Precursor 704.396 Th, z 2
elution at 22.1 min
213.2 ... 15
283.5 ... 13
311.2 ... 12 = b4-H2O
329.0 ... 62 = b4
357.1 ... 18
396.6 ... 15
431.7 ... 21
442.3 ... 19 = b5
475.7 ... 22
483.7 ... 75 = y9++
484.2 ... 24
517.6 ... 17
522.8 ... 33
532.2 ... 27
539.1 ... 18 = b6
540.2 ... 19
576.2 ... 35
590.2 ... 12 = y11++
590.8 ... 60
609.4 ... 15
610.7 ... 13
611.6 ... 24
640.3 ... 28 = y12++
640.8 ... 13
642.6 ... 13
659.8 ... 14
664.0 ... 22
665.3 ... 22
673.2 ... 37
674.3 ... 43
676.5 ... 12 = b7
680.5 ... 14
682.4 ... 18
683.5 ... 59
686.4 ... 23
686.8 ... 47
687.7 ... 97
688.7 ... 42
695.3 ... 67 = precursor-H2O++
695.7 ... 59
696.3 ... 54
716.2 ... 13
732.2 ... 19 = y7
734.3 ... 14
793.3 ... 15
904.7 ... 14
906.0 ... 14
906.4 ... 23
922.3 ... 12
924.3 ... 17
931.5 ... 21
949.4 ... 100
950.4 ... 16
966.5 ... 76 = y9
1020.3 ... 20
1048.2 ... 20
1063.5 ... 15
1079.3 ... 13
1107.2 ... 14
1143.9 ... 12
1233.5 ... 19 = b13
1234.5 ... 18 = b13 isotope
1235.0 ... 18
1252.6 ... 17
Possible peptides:
1. GATVLPHGTGRSVR - secure
Mods: none; Bonds covered: 7 of 13; Species: Escherichia coli; Precursor neutral mass: 1406.777 Da

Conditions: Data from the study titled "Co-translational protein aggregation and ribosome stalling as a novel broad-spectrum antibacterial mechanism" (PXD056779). Material from Escherichia coli was analysed. Sample conditions: material: cells. The proteins had been digested by trypsin. Source instrument: LTQ Orbitrap Elite. Fragment tolerance: 0.5 m/z.